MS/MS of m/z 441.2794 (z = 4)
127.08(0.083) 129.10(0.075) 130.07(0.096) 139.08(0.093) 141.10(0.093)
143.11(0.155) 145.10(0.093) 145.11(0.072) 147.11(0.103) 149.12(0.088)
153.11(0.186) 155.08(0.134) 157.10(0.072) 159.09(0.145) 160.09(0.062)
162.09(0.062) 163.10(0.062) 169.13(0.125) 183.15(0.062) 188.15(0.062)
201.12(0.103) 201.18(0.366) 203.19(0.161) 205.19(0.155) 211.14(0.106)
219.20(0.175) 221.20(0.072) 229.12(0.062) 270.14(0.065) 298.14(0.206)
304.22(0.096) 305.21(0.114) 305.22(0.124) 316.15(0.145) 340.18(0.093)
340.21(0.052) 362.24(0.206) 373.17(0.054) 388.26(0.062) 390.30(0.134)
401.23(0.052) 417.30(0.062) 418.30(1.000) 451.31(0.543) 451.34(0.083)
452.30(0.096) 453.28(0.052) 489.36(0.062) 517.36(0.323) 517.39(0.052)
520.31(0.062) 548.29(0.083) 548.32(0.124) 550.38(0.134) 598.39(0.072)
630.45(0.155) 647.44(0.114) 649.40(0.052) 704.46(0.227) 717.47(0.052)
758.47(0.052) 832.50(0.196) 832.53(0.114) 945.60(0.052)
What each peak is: 451.31 is y(1), 550.38 is y(2), 647.44 is y(3), 704.46 is y(4), 418.30 is b(1), 517.36 is b(2), 630.45 is b(3), 717.47 is b(4), 832.50 is b(5), 945.60 is b(6), 390.30 is a(1), 489.36 is a(2), 316.15 is int. LSD
Shortlist: {"(itraq8)-LVLSDLLGPVK(itraq8)": "90%"}
Modifications: an iTRAQ 8-plex tag on the N-terminus and an iTRAQ 8-plex tag on K11
Calculated mass: 1761.1225 Da
Precursor error: -19.3 ppm
Explained intensity: 38%
Backbone bonds with an ion: 10 of 10
Protein match: UTP14A small subunit processome component (UTP14A, A0ABI7W5Y8)
Position in protein: 85-95
Residues the ladder does not order: none

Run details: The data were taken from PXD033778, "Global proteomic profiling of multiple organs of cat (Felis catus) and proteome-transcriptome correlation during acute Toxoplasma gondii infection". The sample is from Felis catus. Sample details: time: 7 days post-infection. The digesting enzyme was trypsin. Data were collected on TripleTOF 5600.